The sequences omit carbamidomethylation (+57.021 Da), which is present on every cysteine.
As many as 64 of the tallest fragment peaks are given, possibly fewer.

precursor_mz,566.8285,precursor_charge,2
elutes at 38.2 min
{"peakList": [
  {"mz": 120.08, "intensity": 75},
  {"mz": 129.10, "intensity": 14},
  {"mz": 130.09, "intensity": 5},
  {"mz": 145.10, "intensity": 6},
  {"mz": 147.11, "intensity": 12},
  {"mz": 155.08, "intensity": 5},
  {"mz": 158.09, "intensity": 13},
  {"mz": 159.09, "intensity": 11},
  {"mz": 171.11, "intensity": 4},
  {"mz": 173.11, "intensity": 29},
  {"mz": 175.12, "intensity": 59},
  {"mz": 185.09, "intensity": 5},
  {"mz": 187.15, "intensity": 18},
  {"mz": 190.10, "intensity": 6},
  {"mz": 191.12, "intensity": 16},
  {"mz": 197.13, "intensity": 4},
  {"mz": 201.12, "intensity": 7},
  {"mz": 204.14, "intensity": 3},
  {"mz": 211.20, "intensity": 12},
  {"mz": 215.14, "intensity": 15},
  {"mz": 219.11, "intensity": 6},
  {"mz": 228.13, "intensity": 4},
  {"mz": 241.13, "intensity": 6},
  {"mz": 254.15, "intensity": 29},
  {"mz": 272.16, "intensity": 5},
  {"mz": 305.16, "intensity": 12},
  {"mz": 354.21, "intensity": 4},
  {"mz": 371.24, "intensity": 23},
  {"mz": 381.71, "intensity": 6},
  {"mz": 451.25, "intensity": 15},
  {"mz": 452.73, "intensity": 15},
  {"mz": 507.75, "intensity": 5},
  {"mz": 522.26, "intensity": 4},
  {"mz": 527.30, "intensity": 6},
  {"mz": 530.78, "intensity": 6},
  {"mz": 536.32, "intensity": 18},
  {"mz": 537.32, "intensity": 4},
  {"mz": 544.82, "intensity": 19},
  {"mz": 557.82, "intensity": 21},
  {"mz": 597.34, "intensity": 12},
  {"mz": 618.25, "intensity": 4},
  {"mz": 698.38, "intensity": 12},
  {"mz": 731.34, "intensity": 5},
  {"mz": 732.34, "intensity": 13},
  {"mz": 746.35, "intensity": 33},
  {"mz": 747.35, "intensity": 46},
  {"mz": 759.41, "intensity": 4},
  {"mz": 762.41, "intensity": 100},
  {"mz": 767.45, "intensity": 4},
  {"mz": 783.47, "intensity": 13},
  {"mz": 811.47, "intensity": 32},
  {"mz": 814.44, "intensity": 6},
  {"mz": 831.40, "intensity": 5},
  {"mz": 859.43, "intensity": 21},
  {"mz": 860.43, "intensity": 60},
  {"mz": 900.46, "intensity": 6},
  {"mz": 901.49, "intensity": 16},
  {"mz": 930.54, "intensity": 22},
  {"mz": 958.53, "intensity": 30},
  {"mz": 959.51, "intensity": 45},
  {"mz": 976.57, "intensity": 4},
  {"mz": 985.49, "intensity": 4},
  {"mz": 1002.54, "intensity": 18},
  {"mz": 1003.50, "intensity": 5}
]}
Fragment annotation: y1 +R = 175.12, y4 +TLF = 536.32, y6 +PE = 762.41, y6²⁺ = 381.71, b2 +LT = 215.14, b3 +R = 371.24, b5 +PE = 597.34, b6 +T = 698.38, b7 +L = 811.47, b8 +F = 958.53, y1-NH3 = 158.09, y2-NH3 = 305.16, y7-NH3 = 901.49, y7-NH3²⁺ = 451.25, y8-NH3 = 1002.54, b2-H2O = 197.13, b3-NH3 = 354.21, a2 = 187.15, a7 = 783.47, a8 = 930.54, parent-H2O²⁺ = 557.82, Imm-F = 120.08
Suggested sequence: LTRPETLFR
Estimated probability: 99%
Chemical formula: C51H85N15O14
Error: +2.1 ppm
Matched intensity: 51%
Backbone bonds with an ion: 6 of 8
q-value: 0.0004
From protein: Sugar ABC transporter, permease protein (BruAb1_0231, Q57FE6)
Position in protein: 50-58

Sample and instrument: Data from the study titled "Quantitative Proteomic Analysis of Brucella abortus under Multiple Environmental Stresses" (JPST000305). Material from Brucella abortus was analysed. Conditions of this sample: strain: 104-M; material: cells. The sample was digested using trypsin. MS instrument: Q Exactive.